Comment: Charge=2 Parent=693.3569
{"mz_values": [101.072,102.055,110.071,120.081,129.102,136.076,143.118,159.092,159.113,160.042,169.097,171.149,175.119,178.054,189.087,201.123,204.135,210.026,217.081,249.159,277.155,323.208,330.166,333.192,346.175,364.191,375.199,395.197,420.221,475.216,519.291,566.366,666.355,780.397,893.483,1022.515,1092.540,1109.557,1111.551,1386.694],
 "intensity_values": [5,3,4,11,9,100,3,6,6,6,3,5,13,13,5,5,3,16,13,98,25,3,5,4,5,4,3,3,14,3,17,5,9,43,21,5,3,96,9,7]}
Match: YISEINFVSSAR
Confidence: very high
Mods: none | Precursor error: +0.4 ppm | Intensity explained: 82% | Measured neutral mass: 1384.699 Da | Order not fixed by the main ion series: Y1-I2, S10-A11
Annotated peaks: 175.119 -> y1+, 333.192 -> y3+, 420.221 -> y4+, 519.291 -> y5+, 666.355 -> y6+, 780.397 -> y7+, 893.483 -> y8+, 1022.515 -> y9+, 1109.557 -> y10+, 277.155 -> b2+, 364.191 -> b3+, 1092.540 -> y10-NH3+, 346.175 -> b3-H2O+, 475.216 -> b4-H2O+, 249.159 -> a2+, 189.087 -> SE-CO internal, 201.123 -> IS internal, 217.081 -> SE internal, 330.166 -> ISE internal, 102.055 -> imm E, 120.081 -> imm F, 136.076 -> imm Y

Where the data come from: Protease: trypsin. Source instrument: Orbitrap Fusion. These are deconvoluted peaks, so an ion of higher charge, the precursor included, can appear at its 1+ m/z.